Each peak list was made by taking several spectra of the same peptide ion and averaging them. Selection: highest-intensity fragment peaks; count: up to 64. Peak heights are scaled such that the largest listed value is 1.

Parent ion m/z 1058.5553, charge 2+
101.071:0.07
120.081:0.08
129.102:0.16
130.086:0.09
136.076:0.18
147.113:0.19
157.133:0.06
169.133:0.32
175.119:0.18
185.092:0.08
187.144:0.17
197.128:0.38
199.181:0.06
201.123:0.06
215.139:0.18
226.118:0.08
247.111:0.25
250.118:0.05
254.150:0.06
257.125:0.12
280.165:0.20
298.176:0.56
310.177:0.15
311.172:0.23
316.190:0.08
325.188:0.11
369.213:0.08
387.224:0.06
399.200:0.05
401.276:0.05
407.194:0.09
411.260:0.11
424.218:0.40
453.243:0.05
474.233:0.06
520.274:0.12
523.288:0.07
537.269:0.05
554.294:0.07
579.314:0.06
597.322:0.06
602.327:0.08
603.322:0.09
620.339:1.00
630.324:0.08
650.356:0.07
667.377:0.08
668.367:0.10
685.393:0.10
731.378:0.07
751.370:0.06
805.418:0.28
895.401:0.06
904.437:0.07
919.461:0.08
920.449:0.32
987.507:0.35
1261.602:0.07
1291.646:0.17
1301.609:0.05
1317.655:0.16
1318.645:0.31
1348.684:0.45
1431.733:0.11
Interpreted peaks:
- Imm-Q, 101.07
- y1-18, 129.10
- y1-17, 130.09
- Imm-Y, 136.08
- y1, 147.11
- a2, 187.14
- b2-18, 197.13
- b2, 215.14
- internal QP, 226.12
- internal ANA, 257.13
- b3-18, 298.18
- y2, 310.18
- internal PVN, 311.17
- b3, 316.19
- internal QPV, 325.19
- internal TTIA, 387.22
- internal LGNN, 399.20
- y3-17, 407.19
- b4-18, 411.26
- y3, 424.22
- internal PVNY, 474.23
- y4, 523.29
- b6-17, 597.32
- y5-17, 603.32
- y5, 620.34
- b7-18, 667.38
- b7-17, 668.37
- b7, 685.39
- y6-17, 731.38
- y7, 805.42
- y8, 920.45
- y11, 1261.60
- y12-17, 1301.61
- y12, 1318.65
- y13, 1431.73
Putative peptide: LTTIANALGNNIN[Deamidated]GQPVNYK - 90%
Modified residues: deamidation on N13
Matched intensity: 64%
Backbone bonds with an ion: 12 of 19

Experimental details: Sample from Escherichia coli. The method of fragmentation was HCD.